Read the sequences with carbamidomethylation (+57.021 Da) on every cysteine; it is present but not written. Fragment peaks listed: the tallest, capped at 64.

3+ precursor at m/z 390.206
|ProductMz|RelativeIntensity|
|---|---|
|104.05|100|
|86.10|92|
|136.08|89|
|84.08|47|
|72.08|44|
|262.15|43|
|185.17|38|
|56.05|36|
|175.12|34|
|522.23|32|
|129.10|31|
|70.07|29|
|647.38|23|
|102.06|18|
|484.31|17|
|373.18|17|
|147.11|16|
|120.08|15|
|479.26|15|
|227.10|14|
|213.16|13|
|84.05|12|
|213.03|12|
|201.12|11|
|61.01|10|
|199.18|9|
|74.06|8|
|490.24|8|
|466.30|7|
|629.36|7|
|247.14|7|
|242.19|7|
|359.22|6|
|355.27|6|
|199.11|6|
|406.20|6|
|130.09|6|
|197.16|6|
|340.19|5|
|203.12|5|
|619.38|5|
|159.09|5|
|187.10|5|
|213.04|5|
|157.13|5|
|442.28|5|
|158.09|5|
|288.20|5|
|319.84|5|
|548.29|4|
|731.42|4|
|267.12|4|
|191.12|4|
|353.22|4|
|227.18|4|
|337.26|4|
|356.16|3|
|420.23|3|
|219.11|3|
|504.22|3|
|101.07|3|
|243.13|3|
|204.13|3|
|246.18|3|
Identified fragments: 175.12 -> y1 | 262.15 -> y2 | 522.23 -> y4 | 242.19 -> b2 | 355.27 -> b3 | 484.31 -> b4 | 647.38 -> b5 | 158.09 -> y1-NH3 | 373.18 -> y3-H2O | 187.10 -> y3-H2O²⁺ | 504.22 -> y4-H2O | 337.26 -> b3-H2O | 466.30 -> b4-H2O | 629.36 -> b5-H2O | 619.38 -> a5 | 199.18 -> int(LL-CO) | 227.18 -> int(LL) | 243.13 -> int(LE) | 406.20 -> int(LEY) | 84.05 -> immonium E-H2O | 84.08 -> immonium K-NH3 | 86.10 -> immonium L/I | 102.06 -> immonium E | 104.05 -> immonium M | 136.08 -> immonium Y
Leading candidate: KLLEYMESR
Assignment confidence: 0.99
Modified residues: none; Chemical formula: C51H85N13O16S; Theoretical neutral mass: 1167.5958 Da; Matched intensity: 59%; Bonds covered: 6 of 8; Precursor neutral mass: 1167.596 Da; Residues the ladder does not order: K1-L2, M6-E7

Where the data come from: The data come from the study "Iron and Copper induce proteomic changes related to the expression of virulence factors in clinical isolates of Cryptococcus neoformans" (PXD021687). The origin of the sample is Cryptococcus neoformans VNI. Experimental condition: strain: clinical isolate 2807 (VNI); material: cytoplasmic protein extract of yeast cells; medium: minimal medium. The digestion used trypsin. What were the spectra measured on? Q Exactive HF.